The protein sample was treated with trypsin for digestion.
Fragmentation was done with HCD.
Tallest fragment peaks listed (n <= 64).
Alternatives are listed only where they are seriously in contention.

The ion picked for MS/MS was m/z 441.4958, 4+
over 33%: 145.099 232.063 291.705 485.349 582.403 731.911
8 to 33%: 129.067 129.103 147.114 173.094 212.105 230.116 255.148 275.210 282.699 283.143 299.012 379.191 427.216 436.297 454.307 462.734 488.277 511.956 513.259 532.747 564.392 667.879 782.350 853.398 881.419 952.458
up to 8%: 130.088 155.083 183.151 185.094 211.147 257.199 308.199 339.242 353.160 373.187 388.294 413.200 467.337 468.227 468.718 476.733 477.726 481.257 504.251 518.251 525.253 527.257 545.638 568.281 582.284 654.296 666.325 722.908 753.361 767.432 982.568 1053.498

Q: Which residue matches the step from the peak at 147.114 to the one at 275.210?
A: The distance between the peaks is 128.096, which fits the residue mass of lysine (K), 128.095.

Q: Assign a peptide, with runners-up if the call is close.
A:
  GATAGASHKGDEVPPIKK: 0.99

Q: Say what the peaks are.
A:
* 129.067 = b2
* 129.103 = y1-H2O
* 130.088 = y1-NH3
* 145.099 = internal AT-CO
* 147.114 = y1
* 155.083 = internal AT-H2O
* 173.094 = internal AT
* 183.151 = internal PI-CO
* 211.147 = internal PI
* 212.105 = b3-H2O
* 230.116 = b3
* 257.199 = y2-H2O
* 275.210 = y2
* 283.143 = b4-H2O
* 291.705 = y5++
* 308.199 = internal PPI
* 339.242 = internal PIK
* 353.160 = internal GASH
* 388.294 = y3
* 436.297 = internal PPIK
* 467.337 = y4-H2O
* 468.227 = b11-H2O++
* 468.718 = b11-NH3++
* 485.349 = y4
* 488.277 = y14+++
* 511.956 = y15+++
* 532.747 = b12-H2O++
* 545.638 = y16+++
* 582.284 = b13-H2O++
* 582.403 = y5
* 667.879 = y12++
* 722.908 = y14-H2O++
* 731.911 = y14++
* 767.432 = y15++
* 982.568 = y9

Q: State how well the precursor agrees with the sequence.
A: Expected m/z 441.4916; deviation +9.5 ppm.